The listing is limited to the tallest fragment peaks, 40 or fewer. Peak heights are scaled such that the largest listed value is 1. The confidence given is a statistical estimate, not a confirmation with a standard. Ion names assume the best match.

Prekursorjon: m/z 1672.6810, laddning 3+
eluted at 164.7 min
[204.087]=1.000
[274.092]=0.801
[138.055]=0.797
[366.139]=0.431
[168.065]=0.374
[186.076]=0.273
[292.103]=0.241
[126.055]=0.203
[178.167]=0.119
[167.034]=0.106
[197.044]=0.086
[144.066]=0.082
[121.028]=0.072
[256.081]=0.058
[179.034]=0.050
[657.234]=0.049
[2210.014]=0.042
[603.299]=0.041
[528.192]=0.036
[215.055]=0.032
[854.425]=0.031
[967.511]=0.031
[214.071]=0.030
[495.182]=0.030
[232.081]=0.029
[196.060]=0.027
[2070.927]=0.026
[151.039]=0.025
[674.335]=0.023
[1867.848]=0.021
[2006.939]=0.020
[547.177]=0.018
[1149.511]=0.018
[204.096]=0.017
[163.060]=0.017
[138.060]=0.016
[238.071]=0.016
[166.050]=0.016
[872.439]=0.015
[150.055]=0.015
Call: no confident match
Neutral mass: 5015.021 Da

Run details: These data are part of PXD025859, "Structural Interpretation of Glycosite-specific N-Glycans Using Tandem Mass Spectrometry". Enzyme used for proteolysis: trypsin. Acquisition details: instrument Orbitrap Fusion Lumos, fragmentation HCD.